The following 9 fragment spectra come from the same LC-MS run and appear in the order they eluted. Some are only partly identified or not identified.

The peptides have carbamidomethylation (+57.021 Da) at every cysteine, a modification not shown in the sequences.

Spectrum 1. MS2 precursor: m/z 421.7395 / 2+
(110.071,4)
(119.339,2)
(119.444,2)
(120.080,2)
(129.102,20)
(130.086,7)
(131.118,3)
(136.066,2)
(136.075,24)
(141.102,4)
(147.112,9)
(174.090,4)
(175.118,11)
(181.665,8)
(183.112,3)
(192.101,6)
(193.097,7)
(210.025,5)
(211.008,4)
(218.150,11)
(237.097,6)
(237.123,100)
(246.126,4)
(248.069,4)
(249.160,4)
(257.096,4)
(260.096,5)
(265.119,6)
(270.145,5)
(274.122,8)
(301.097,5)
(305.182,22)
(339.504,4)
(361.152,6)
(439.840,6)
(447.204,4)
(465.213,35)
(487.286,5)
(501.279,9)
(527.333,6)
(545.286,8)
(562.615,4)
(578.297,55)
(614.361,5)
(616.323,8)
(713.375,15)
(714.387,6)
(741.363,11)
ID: KPAPSWR picked at isotope +1
Conf.: 80%
Fragment annotation: 713.38 (y6), 175.12 (y1), 616.32 (y5), 545.29 (y4)

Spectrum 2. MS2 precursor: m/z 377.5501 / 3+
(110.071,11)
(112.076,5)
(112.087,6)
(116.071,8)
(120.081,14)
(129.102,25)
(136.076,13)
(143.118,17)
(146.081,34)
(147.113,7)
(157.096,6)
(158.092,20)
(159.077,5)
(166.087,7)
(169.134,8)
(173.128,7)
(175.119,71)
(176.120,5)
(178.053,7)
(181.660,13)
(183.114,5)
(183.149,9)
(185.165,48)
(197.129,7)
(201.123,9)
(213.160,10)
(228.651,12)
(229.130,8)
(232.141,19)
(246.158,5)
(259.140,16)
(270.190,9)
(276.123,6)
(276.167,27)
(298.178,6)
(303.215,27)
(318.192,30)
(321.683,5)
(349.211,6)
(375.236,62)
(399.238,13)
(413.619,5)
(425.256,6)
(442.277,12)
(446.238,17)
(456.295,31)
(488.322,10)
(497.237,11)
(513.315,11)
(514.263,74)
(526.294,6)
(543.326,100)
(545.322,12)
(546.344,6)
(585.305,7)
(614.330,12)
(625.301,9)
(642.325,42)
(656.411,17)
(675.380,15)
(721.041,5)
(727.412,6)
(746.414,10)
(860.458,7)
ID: RLEDAGLVTR picked at isotope +1
Conf.: 99%
Bonds covered: 8 of 9; Order not shown by the fragments: R1-L2
Fragment annotation: 514.26 (b4), 175.12 (y1), 375.24 (y3), 642.33 (b6), 276.17 (y2), 158.09 (y1-NH3), 259.14 (y2-NH3), 399.24 (b3), 614.33 (a6), 497.24 (b4-NH3), 488.32 (y4), 625.30 (b6-NH3), 270.19 (b2), 860.46 (y8), 585.31 (b5), 112.09 (imm(R-NH3))

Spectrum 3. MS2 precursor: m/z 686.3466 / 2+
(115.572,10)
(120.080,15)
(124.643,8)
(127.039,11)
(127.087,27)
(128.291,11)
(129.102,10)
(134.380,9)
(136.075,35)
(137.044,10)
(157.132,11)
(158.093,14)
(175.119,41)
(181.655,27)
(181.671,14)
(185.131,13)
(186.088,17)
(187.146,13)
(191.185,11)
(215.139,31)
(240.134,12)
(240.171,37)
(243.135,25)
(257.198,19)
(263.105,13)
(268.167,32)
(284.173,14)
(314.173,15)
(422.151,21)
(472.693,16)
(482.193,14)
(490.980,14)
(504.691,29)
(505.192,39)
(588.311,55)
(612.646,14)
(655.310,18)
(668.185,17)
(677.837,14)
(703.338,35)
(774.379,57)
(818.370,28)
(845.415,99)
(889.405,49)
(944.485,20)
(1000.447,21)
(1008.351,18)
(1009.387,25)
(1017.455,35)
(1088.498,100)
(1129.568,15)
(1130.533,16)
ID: LEANVAAN[Deamidated]GLQDR
Conf.: 99%
Precursor error: -0.3 ppm; Bonds covered: 8 of 12; Order not shown by the fragments: L1-E2, G9-D12
Fragment annotation: 845.42 (y8), 774.38 (y7), 588.31 (y5), 175.12 (y1), 703.34 (y6), 215.14 (a2), 243.14 (b2), 944.49 (y9), 314.17 (b3), 1129.57 (y11), 158.09 (y1-NH3), 677.84 (prec-NH3++)

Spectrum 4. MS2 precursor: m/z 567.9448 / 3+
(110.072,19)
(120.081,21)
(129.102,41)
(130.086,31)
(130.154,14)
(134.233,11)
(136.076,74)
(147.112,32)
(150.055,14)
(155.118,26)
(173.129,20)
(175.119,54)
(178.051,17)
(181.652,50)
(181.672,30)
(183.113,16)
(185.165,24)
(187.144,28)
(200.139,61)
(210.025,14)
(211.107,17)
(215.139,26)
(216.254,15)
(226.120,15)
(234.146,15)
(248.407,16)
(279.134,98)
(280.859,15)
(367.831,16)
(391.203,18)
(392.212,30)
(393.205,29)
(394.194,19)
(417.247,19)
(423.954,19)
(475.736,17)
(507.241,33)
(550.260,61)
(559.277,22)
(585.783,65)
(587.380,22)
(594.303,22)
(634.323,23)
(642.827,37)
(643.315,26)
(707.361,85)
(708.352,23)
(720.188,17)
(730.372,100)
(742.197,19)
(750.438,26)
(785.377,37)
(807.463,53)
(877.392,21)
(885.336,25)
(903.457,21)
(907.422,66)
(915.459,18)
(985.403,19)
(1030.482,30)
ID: KGATFECTVSIDGTSK picked at isotope +1
Conf.: 90%
Bonds covered: 6 of 15; Order not shown by the fragments: K1-E6, C7-V9, S10-I11, G13-T14
Fragment annotation: 707.36 (y7), 129.10 (y1-H2O), 507.24 (y5), 147.11 (y1), 130.09 (y1-NH3), 392.21 (y4), 634.32 (b6), 877.39 (b8-H2O), 120.08 (b3-H2O++), 234.15 (y2)

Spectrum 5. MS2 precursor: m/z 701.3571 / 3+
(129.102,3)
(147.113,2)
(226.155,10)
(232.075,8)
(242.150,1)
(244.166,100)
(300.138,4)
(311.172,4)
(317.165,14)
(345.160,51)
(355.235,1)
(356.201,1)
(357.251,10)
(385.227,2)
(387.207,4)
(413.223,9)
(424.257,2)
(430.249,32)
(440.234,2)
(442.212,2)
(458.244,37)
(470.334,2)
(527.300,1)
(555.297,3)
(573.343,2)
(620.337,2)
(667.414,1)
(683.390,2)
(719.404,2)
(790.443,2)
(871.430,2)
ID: VSDGRAPSTPDEVAVSSTLGR picked at isotope +1
Conf.: 60%
Fragment annotation: 387.21 (y8-NH3++), 790.44 (y8), 620.34 (y6), 871.43 (b9), 719.40 (y7)

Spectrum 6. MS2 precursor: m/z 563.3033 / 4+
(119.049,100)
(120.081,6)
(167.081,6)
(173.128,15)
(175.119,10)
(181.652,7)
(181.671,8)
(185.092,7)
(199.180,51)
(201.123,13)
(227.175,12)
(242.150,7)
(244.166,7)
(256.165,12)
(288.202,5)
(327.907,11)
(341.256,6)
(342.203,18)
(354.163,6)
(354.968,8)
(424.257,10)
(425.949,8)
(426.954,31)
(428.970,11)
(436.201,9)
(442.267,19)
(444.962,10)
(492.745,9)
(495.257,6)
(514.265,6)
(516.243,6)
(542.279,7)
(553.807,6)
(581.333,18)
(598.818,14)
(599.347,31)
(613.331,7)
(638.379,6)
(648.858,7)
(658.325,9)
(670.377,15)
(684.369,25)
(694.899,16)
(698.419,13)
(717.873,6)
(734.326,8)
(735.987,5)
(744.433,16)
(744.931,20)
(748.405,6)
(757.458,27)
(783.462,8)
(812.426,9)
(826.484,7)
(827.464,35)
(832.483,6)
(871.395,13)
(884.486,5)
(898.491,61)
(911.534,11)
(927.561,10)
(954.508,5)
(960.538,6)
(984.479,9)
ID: VREEVAAGAAVLVLHEEATER picked at isotope +1
Conf.: 99%
Bonds covered: 11 of 20; Order not shown by the fragments: V1-E4, A7-G8, E16-E20
Fragment annotation: 684.37 (b6), 598.82 (y10++), 871.40 (y7), 175.12 (y1), 812.43 (b8), 436.20 (y7++), 492.75 (y8++), 984.48 (y8), 734.33 (y6), 542.28 (y9++), 613.33 (b5), 514.27 (b4), 120.08 (b2-NH3++), 954.51 (b10)

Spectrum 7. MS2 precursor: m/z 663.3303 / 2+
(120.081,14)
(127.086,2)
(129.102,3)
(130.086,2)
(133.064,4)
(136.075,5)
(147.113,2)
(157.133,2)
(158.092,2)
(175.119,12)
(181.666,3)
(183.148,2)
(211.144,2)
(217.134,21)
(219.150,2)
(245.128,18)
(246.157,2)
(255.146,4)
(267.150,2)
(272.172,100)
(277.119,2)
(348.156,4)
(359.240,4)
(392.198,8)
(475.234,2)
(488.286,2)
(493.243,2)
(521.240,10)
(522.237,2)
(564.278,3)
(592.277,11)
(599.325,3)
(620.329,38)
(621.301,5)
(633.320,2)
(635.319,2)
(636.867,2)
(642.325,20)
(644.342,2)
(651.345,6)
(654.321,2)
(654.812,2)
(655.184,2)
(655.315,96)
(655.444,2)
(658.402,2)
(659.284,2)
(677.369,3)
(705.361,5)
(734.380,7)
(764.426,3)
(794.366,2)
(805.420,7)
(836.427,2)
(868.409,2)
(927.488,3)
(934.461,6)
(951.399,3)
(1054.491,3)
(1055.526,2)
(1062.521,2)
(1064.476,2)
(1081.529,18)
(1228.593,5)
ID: PFFEALYADPR
Conf.: 99%
Precursor error: +0.6 ppm; Bonds covered: 8 of 10; Order not shown by the fragments: Y7-D9
Fragment annotation: 272.17 (y2), 217.13 (a2), 1081.53 (y9), 245.13 (b2), 120.08 (imm(F)), 175.12 (y1), 592.28 (b5), 521.24 (b4), 392.20 (b3), 734.38 (y6), 805.42 (y7), 934.46 (y8), 621.30 (y5), 705.36 (b6), 1228.59 (y10), 136.08 (imm(Y)), 348.16 (int FEA), 255.15 (y2-NH3), 677.37 (a6), 564.28 (a5), 1054.49 (b9), 277.12 (int FE), 158.09 (y1-NH3), 654.81 (prec-NH3++), 654.32 (prec-H2O++), 493.24 (a4)

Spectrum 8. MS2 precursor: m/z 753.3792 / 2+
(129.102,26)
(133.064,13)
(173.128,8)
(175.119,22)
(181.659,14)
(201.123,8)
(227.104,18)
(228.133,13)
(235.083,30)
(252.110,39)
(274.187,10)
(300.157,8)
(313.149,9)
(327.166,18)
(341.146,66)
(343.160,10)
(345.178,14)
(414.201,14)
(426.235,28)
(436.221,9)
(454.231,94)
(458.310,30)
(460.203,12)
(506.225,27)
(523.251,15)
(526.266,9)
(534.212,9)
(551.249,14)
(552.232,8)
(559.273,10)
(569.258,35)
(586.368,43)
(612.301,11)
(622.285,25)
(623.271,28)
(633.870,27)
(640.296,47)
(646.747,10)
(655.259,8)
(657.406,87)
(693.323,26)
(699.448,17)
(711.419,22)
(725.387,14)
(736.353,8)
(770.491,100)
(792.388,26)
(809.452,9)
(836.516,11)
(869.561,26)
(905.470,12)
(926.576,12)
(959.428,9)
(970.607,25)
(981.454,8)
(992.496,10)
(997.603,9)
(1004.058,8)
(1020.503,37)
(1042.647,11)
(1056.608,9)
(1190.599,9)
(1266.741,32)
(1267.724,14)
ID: LSDGIDIVAGW[Dioxidation]AEK
Conf.: 35%
Fragment annotation: 1020.50 (y9), 792.39 (y7), 129.10 (y1-H2O), 693.32 (y6), 622.29 (y5), 905.47 (y8), 1190.60 (y11), 173.13 (a2), 201.12 (b2)

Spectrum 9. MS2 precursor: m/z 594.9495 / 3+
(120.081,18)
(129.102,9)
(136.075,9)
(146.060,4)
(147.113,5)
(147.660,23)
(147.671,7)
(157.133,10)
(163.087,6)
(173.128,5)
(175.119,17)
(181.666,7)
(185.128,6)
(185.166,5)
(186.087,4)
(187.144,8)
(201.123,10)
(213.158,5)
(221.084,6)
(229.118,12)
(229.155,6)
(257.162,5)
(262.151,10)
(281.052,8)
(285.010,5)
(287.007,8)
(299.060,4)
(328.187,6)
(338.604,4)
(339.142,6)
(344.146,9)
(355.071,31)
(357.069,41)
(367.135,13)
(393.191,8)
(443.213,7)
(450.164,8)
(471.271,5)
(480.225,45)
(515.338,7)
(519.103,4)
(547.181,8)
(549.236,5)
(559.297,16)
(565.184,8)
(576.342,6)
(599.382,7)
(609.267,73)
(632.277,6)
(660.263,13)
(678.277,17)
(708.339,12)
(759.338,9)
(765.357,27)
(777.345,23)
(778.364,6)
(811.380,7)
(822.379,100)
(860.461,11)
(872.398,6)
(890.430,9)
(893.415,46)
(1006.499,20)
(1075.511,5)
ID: SGW[Trp->Kynurenin]DDLVLAGGVESMSR
Conf.: 85%
Precursor error: +0.7 ppm; Bonds covered: 13 of 16; Order not shown by the fragments: S1-D4
Fragment annotation: 822.38 (y8), 609.27 (y5), 893.42 (y9), 480.23 (y4), 765.36 (y7), 777.35 (b7), 1006.50 (y10), 175.12 (y1), 678.28 (b6), 660.26 (b6-H2O), 229.12 (int DL), 708.34 (y6), 262.15 (y2), 157.13 (int LA-CO), 201.12 (int DL-CO), 344.15 (int DDL), 759.34 (b7-H2O), 890.43 (b8), 393.19 (y3), 565.18 (b5), 547.18 (b5-H2O), 450.16 (b4), 443.21 (int DDLV), 811.38 (y15-NH3++), 185.13 (int LA), 328.19 (int DLV), 213.16 (int LV), 1075.51 (b11), 185.17 (int LV-CO), 186.09 (int AGG)

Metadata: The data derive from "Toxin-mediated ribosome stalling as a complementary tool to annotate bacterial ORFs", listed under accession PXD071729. Origin (species): Mycobacterium tuberculosis H37Rv. Cultures induced with anhydrotetracycline 36 h, labelled with azidohomoalanine 12 h; newly synthesized proteins captured on alkyne click-chemistry resin, on-column trypsin digestion; label-free LC-MS/MS on Orbitrap Eclipse. The protease here was trypsin. Instrument for these spectra: Orbitrap Eclipse.